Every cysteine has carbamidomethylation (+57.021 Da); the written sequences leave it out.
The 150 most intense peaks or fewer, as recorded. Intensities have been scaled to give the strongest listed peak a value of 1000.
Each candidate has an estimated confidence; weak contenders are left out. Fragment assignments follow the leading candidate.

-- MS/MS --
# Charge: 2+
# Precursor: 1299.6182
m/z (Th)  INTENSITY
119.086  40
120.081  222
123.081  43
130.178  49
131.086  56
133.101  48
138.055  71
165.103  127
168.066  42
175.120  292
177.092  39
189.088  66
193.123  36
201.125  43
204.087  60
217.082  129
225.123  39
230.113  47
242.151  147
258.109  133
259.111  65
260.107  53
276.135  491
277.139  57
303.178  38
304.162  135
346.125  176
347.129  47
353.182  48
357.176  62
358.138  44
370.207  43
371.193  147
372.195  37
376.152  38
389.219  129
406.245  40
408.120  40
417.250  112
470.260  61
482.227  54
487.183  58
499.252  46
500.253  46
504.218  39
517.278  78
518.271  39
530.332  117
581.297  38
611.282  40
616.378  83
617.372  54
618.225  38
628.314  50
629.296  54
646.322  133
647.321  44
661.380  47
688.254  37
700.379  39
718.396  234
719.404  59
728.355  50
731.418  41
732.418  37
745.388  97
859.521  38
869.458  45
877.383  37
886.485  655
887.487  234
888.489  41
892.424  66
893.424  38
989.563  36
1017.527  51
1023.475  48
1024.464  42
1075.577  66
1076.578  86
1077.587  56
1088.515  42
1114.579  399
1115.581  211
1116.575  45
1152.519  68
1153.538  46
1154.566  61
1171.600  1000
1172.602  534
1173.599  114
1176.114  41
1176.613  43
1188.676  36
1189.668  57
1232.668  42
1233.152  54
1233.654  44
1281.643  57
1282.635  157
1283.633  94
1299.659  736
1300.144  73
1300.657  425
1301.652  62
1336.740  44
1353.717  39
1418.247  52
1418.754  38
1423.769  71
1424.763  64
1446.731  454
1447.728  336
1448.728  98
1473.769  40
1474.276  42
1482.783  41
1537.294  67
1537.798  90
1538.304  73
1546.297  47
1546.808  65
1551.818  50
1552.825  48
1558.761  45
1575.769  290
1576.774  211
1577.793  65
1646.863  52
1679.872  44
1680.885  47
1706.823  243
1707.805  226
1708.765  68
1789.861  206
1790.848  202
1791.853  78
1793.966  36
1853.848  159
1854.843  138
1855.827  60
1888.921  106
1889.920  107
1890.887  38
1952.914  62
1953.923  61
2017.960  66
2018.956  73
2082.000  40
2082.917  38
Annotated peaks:
y1 +R: 175.120
y2 +E: 304.162
y3 +I: 417.250
y4 +L: 530.332
y5 +M: 661.380
y6 +G: 718.396
y8 +PA: 886.485
y9 +M: 1017.527
y10 +P: 1114.579
y11 +G: 1171.600
y13 +FQ: 1446.731
y14 +E: 1575.769
y15 +M: 1706.823
y16 +M[Oxidation]: 1853.848
y17 +V: 1952.914
b2 +FQ: 276.135
b3 +L: 389.219
b4 +Q: 517.278
b5 +E: 646.322
b6 +V: 745.388
b7 +M[Oxidation]: 892.424
b8 +M: 1023.475
b9 +E: 1152.519
y6-H2O: 700.379
y8-NH3: 869.458
y11-NH3: 1154.566
y12-H2O: 1281.643
y12-NH3: 1282.635
y14-NH3: 1558.761
y16-CH4SO: 1789.861
y17-CH4SO: 1888.921
y18-CH4SO: 2017.960
y20-NH3²⁺: 1153.538
b4-NH3: 500.253
b5-H2O: 628.314
b5-NH3: 629.296
b6-NH3: 728.355
b9-CH4SO: 1088.515
internal QE-CO: 230.113
internal QL: 242.151
internal QE: 258.109
internal AGM: 260.107
internal LQE-H2O: 353.182
internal QEV: 357.176
internal QLQ: 370.207
internal LQE: 371.193
internal LQEV: 470.260
internal QLQE: 499.252
internal QEVM[Oxidation]: 504.218
immonium F: 120.081
b2 M+1: 277.139
internal LQE M+1: 372.195
b5 M+1: 647.321
y6 M+1: 719.404
y8 M+1: 887.487
y8 M+2: 888.489
b7 M+1: 893.424
y10 M+1: 1115.581
y10 M+2: 1116.575
y11 M+1: 1172.602
y11 M+2: 1173.599
y12-NH3 M+1: 1283.633
y13 M+1: 1447.728
y13 M+2: 1448.728
y14 M+1: 1576.774
y16 M+1: 1854.843
y17-CH4SO M+1: 1889.920
y17 M+1: 1953.923
y18-CH4SO M+1: 2018.956
Best candidate: FQLQEVM[Oxidation]MEFQGPMPAGMLIER (almost certain, 99%)
Chemical formula: C114H180N28O33S4 | Monoisotopic mass: 2597.2150 Da | Precursor error: +2.6 ppm | Matched intensity: 64% | Protein: Laminin subunit beta-3 (LAMB3, Q13751) | Position in protein: 114-135 | Species: Homo sapiens | Measured neutral mass: 2597.222 Da

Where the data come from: Organism(s): Homo sapiens. The sample: material: integrin adhesion complexes from keratinocytes; time: 72 h culture; extract: DTBP-crosslinked integrin adhesion complex isolation, in-gel trypsin digestion. Digestion: trypsin. Mass spectrometer: Q Exactive HF.